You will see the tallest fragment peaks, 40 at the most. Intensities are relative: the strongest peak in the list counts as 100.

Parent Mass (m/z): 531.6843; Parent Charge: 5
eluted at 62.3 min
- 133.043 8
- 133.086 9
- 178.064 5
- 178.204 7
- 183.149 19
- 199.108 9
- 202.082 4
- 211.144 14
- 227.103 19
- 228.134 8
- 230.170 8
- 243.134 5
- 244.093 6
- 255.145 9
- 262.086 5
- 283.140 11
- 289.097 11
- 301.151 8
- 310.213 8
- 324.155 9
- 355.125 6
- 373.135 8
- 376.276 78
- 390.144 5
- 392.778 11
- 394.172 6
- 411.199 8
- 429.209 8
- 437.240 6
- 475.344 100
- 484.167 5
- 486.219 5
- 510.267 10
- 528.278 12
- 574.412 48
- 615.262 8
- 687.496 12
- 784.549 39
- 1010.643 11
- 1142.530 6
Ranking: {"GGSVQVLEDQELTC[+57.0215]QPEPLVVK[+229.1629]": "very high"}
Elemental formula: C112[13C]4H193N28[15N]O39S; Precursor mass error: +0.6 ppm; Intensity explained: 92%; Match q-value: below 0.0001; Stretches of unproven order: G1-S3, L7-E11, L12-Q15, P16-E17
Assignments: C(cam) immonium 133.043; internal PL-CO 183.149; internal PE-CO 199.108; b3+ 202.082; internal PL 211.144; internal PE 227.103; internal VQ 228.134; cleaved tag 230.170; internal LE 243.134; internal DQ 244.093; internal TC[+57.0215] 262.086; b4-H2O+ 283.140; internal C[+57.0215]Q 289.097; b4+ 301.151; internal PLV 310.213; internal PEP 324.155; internal EDQ-H2O 355.125; internal EDQ 373.135; y1+ 376.276; internal TC[+57.0215]Q 390.144; y5++ 392.778; b5-H2O+ 411.199; b5+ 429.209; internal PEPL 437.240; y2+ 475.344; internal LEDQ 486.219; b6-H2O+ 510.267; b6+ 528.278; y3+ 574.412; y4+ 687.496; y5+ 784.549; y7+ 1010.643; b11+ 1142.530

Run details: Sampled organism(s): Mus musculus. Recorded for this sample: run type: fraction series; material: liver; genotype: Hlcs floxed; time: 24 h fasted; tmt mix: eGFP-injected control and iCre-injected Hlcs liver knockout; fraction: 22. Enzymatic digestion was performed using trypsin. The instrument was Orbitrap Fusion Lumos, and the fragmentation method was HCD.